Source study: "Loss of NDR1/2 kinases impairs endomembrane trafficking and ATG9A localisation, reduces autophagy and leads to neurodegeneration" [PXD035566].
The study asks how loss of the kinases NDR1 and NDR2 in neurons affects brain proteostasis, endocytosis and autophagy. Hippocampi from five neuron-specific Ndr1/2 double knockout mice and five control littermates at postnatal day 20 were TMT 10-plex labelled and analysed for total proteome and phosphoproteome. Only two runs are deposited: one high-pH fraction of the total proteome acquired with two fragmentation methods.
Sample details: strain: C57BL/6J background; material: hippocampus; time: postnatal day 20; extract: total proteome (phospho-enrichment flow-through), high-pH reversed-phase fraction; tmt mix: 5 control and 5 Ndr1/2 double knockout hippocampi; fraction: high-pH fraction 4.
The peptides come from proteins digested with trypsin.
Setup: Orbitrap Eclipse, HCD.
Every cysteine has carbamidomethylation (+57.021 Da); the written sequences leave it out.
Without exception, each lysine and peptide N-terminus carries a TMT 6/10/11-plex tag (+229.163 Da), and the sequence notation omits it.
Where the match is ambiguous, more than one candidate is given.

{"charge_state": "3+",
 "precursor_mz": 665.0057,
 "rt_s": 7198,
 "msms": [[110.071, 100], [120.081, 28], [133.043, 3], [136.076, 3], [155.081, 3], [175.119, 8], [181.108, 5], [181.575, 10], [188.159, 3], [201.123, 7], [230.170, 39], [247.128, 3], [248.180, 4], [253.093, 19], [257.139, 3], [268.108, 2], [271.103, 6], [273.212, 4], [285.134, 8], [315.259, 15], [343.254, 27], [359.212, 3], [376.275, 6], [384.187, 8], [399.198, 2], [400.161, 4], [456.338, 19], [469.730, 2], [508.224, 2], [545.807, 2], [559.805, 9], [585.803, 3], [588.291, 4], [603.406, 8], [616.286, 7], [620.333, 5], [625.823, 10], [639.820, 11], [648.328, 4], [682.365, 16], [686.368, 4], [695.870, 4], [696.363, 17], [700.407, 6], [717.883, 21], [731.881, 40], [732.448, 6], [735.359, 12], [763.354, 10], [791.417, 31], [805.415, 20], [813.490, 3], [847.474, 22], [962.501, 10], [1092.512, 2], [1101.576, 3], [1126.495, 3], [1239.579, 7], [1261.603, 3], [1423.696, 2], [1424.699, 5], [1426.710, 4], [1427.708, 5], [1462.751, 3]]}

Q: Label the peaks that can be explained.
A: {"immonium H": 110.071, "immonium F": 120.081, "immonium C(cam)": 133.043, "whole tag": 230.170, "y2": 247.128, "int. HD": 253.093, "int. FH-28": 257.139, "int. FH": 285.134, "a1": 315.259, "b1": 343.254, "y3": 384.187, "int. FHD": 400.161, "b2": 456.338, "b7^2+": 559.805, "b3": 603.406, "b8^2+": 639.820, "b9^2+": 696.363, "b10^2+": 731.881, "b4": 732.448, "b11^2+": 805.415, "b5": 847.474, "b6": 962.501, "b7-17": 1101.576, "b8-17": 1261.603, "b10": 1462.751}

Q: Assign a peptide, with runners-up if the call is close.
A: {"IIFEDDRCLAFHDI": "99%"}

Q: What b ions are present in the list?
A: b1, b2, b3, b4, b5, b6, b7, b8, b9, b10 and b11.

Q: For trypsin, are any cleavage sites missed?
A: Missed sites: 1, after R7.